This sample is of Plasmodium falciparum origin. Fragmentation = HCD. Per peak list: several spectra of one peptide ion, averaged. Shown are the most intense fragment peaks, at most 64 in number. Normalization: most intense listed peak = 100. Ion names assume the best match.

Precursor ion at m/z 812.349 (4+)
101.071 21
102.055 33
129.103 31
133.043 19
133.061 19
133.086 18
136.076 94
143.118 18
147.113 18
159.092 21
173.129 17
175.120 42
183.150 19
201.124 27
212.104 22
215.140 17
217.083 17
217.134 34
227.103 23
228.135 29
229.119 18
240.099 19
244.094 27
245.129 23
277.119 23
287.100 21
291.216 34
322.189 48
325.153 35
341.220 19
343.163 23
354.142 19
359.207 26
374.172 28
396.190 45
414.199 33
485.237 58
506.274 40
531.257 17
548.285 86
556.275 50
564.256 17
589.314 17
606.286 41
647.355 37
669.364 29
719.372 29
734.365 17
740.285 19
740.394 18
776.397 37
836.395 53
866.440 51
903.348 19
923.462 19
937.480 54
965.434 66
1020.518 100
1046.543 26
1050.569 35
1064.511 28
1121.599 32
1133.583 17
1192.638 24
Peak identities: 175.120 (y1) | 322.189 (y2) | 548.285 (y4) | 647.355 (y5) | 776.397 (y6) | 923.462 (y7) | 1020.518 (y8) | 359.207 (b2) | 506.274 (b3) | 836.395 (b6) | 965.434 (b7) | 1064.511 (b8) | 531.257 (y4-NH3) | 589.314 (b4-H2O) | 374.172 (int PFE) | 101.071 (Imm-Q) | 102.055 (Imm-E) | 133.043 (Imm-C(cam)) | 136.076 (Imm-Y)
Best hit: [iTRAQ4plex]-DVFTNDEVC[Carbamidomethyl]S[Phospho]DSYVQQDPFEVPEFR [very low, 35%]; else [iTRAQ4plex]-DVFTNDEVC[Carbamidomethyl]SDS[Phospho]YVQQDPFEVPEFR [very low, 35%]; else [iTRAQ4plex]-DVFTNDEVC[Carbamidomethyl]SDSY[Phospho]VQQDPFEVPEFR [very low, 25%]
Positional isomers that this scan does not fully resolve.
Protein: Translationally-controlled tumor protein homolog (TCTP, Q8I3Z5)